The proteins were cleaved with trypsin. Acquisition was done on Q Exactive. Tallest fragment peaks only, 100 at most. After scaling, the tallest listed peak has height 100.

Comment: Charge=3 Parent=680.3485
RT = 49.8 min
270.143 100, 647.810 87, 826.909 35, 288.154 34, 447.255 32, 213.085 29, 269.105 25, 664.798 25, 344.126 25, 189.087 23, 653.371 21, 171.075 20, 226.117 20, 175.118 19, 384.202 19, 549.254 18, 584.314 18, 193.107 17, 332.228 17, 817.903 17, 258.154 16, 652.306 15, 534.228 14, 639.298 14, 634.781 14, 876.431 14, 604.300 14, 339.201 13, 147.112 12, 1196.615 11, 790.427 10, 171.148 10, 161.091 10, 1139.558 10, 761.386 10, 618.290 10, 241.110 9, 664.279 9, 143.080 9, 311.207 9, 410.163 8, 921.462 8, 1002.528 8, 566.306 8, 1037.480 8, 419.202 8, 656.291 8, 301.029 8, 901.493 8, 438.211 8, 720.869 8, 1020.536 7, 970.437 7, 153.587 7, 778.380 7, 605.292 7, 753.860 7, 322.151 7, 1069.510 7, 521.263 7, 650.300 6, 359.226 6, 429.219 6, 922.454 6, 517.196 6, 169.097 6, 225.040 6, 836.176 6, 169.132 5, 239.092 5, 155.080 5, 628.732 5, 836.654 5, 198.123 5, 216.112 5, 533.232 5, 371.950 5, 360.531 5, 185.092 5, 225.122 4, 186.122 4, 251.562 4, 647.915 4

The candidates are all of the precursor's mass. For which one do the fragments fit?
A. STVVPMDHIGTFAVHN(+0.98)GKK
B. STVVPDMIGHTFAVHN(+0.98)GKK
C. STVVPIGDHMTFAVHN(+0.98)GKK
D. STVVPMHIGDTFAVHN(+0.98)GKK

Option B, STVVPDMIGHTFAVHN(+0.98)GKK. Compare the matched b and y ions: 10 for A, 12 for B, 10 for C and 10 for D.

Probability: 99%
Fragment matches: 270.14 b3-H2O | 826.91 y15++ | 288.15 b3 | 447.26 y4 | 344.13 int(PDM) | 189.09 b2 | 171.08 b2-H2O | 584.31 y5 | 332.23 y3 | 817.90 y15-H2O++ | 147.11 y1 | 1196.62 y11 | 161.09 a2 | 1002.53 y9 | 901.49 y8 | 720.87 y13++ | 778.38 y14++